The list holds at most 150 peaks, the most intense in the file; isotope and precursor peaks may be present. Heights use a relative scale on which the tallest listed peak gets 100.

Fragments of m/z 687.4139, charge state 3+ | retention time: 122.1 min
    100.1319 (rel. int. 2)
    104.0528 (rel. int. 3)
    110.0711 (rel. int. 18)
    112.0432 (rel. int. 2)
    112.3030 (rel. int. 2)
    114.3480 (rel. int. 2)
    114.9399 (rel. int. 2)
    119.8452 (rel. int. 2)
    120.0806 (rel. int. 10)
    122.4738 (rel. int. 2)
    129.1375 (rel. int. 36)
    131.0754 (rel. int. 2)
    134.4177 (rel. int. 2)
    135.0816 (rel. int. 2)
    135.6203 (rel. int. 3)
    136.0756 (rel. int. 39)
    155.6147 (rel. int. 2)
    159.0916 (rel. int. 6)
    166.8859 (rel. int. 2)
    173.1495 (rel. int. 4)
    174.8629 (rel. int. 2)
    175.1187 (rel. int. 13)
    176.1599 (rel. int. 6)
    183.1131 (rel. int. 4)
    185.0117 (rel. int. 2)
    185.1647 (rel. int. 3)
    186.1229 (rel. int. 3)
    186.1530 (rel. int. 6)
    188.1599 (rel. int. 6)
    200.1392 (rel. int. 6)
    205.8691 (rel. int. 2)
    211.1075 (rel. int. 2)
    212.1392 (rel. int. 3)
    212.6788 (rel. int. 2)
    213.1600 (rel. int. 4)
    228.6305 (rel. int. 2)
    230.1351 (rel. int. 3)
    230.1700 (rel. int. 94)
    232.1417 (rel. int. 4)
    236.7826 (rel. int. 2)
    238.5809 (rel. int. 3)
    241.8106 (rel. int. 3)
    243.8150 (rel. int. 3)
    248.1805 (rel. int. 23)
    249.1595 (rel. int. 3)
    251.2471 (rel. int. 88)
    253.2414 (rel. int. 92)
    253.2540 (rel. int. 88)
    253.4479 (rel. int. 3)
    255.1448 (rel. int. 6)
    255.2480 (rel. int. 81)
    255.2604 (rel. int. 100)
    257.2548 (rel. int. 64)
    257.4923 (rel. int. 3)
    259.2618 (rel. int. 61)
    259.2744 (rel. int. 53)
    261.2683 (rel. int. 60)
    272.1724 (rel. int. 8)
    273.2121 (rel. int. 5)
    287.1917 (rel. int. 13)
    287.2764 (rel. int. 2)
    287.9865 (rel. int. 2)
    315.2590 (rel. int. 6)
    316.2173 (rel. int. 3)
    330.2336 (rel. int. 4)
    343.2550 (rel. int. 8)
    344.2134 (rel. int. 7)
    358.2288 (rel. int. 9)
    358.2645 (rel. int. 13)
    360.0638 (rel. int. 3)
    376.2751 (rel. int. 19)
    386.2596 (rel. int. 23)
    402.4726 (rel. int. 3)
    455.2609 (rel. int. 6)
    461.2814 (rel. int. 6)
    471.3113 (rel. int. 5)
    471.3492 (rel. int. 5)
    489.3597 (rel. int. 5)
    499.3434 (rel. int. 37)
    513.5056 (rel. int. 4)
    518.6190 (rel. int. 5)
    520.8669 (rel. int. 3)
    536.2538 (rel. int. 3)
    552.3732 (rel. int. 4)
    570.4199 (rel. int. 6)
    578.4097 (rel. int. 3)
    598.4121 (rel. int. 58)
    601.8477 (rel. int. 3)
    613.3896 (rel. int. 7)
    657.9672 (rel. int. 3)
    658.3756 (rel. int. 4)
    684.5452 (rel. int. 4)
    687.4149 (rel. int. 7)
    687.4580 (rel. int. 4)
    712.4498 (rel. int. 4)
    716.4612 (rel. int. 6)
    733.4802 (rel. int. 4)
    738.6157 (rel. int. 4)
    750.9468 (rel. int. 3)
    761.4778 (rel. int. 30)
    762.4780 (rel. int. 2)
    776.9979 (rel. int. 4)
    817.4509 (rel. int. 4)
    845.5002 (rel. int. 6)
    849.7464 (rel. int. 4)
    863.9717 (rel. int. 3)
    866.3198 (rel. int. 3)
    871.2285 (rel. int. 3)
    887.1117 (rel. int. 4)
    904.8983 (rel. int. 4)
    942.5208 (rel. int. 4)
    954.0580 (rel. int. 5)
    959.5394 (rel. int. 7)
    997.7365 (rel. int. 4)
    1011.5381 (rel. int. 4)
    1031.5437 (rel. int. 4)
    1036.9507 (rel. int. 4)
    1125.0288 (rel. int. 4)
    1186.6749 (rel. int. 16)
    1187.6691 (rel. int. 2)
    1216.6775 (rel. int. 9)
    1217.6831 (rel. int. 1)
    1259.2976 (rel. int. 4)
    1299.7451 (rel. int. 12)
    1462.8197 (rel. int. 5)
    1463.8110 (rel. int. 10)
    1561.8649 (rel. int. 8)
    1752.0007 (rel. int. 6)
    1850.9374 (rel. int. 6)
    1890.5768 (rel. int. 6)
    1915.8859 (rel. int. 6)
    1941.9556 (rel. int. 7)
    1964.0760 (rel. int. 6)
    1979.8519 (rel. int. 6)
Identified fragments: whole tag = 230.1700, b4 = 598.4121, Imm-Y = 136.0756, b3 = 499.3434, tag reporter = 129.1375, b5 = 761.4778, b2 = 386.2596, y8 = 1186.6749, b1 = 287.1917, a2 = 358.2645, y1 = 175.1187, y9 = 1299.7451, y2 = 272.1724, prec(3+) = 687.4149, y6 = 959.5394, a4 = 570.4199, int INLN = 455.2609, y2-17 = 255.1448, y5 = 845.5002, y4 = 716.4612, a3 = 471.3492, y10 = 1462.8197, y6-17 = 942.5208, a5 = 733.4802, y8 iso1 = 1187.6691, b5 iso1 = 762.4780
Candidate sequences: {"(+229.16)-GVIVYINLNESK(+229.16)PR": "99%"}
Modified residues: a TMT 6/10/11-plex tag on the N-terminus and a TMT 6/10/11-plex tag on K12 | Elemental formula: C88[13C]8H160N22[15N]2O25 | Theoretical neutral mass: 2059.2196 Da | Share of listed intensity explained: 29% | Cleavages seen: 11 of 13 | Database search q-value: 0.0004 | Species: Mytilus galloprovincialis | Precursor neutral mass: 2059.220 Da | Order taken from the database: N7-L8, S11-K12

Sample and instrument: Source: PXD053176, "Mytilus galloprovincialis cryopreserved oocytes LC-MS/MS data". Organism(s): Mytilus galloprovincialis. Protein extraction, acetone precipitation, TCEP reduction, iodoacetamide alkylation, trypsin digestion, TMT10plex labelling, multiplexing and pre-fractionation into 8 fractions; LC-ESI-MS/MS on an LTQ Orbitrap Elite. Experimental condition: material: oocytes; multiplexed conditions: seawater control, DMSO 1.5 M, ethylene glycol 1.5 M, each cryoprotectant with flash freezing or monitored slow freezing; fraction: 8. The protein sample was treated with trypsin for digestion. Mass spectrometer: LTQ Orbitrap Elite.